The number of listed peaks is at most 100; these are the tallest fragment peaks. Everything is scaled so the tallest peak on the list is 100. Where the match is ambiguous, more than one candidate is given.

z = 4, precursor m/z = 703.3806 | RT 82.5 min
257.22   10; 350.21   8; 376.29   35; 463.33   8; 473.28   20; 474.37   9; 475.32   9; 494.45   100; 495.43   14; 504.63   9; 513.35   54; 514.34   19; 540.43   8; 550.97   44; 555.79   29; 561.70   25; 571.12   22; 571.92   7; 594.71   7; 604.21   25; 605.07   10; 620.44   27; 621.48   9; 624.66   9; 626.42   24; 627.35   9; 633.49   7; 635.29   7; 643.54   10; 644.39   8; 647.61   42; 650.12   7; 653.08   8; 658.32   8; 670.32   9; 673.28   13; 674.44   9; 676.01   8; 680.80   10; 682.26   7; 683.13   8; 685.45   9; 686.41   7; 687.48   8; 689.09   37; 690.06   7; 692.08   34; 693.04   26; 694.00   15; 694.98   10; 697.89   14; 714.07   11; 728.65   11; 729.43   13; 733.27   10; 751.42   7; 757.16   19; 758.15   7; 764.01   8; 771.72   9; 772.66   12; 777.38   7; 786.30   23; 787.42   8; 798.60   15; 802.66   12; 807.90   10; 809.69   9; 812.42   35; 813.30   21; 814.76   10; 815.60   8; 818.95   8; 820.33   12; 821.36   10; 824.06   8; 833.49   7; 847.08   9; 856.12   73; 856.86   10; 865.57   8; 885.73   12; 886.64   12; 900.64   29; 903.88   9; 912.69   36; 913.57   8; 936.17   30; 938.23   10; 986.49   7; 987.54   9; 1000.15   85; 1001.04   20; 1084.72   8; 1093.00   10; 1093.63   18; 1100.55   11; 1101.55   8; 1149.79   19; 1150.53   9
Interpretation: [+229.1629]-RFPLEDIPADET[+27.9949]SAAQWLHK[+229.1629] (tentative); or [+229.1629]-RFPLEDIPADETS[+27.9949]AAQWLHK[+229.1629] (doubtful)
From protein: 1-acyl-sn-glycerol-3-phosphate acyltransferase gamma (Agpat3, Q9D517)
Protein positions: 257-276
Protein's organism: Mus musculus
Observed mass: 2809.493 Da
Interpreted peaks for the first candidate: {"376.29": "y1", "494.45": "b6++", "513.35": "y2", "514.34": "y2 isotope", "550.97": "b7++", "626.42": "y3", "627.35": "y3 isotope", "650.12": "y9++", "757.16": "b11++", "812.42": "y4", "813.30": "y4 isotope", "856.12": "y13++", "900.64": "b14++", "912.69": "y14++", "936.17": "b15++", "987.54": "b6", "1000.15": "b16++", "1093.00": "b17++", "1100.55": "b7", "1101.55": "b7 isotope", "1149.79": "b18++"}

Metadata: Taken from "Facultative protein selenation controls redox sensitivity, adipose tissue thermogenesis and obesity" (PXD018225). The material is from Mus musculus. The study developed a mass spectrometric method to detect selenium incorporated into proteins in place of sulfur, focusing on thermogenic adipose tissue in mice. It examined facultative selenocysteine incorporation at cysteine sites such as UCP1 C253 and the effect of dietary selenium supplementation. Proteolysis was carried out with trypsin. The spectra come from LTQ Orbitrap Velos, and fragmentation was by CID. Fragment tolerance: 0.5 m/z.